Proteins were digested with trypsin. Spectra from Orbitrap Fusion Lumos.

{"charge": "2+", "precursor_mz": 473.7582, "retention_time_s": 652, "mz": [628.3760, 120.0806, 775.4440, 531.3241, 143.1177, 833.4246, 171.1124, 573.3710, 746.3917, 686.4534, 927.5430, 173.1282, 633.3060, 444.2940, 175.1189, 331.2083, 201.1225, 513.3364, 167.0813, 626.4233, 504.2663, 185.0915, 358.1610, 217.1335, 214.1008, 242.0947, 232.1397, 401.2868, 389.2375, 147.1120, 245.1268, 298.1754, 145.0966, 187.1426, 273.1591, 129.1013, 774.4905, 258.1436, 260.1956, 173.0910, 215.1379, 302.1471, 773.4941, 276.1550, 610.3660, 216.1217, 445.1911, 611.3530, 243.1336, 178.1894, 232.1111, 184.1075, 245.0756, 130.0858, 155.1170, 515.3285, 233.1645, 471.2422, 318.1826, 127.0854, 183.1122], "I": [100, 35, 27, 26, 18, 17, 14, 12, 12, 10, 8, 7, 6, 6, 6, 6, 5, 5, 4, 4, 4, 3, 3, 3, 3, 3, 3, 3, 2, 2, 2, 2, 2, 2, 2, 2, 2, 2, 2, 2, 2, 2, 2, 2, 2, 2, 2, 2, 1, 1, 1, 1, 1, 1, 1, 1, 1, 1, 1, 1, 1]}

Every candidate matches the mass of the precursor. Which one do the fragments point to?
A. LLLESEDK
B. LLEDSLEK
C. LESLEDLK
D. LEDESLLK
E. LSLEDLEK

E, LSLEDLEK. b and y ions matched in the spectrum: 2 for A, 5 for B, 5 for C, 5 for D and 8 for E.

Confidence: confident, 99%
Peaks accounted for:
y1: 147.1120
y2: 276.1550
y3: 389.2375
y4: 504.2663
y5: 633.3060
y6: 746.3917
y7: 833.4246
b2: 201.1225
y1-H2O: 129.1013
y1-NH3: 130.0858
y2-H2O: 258.1436
b2-H2O: 183.1122
a2: 173.1282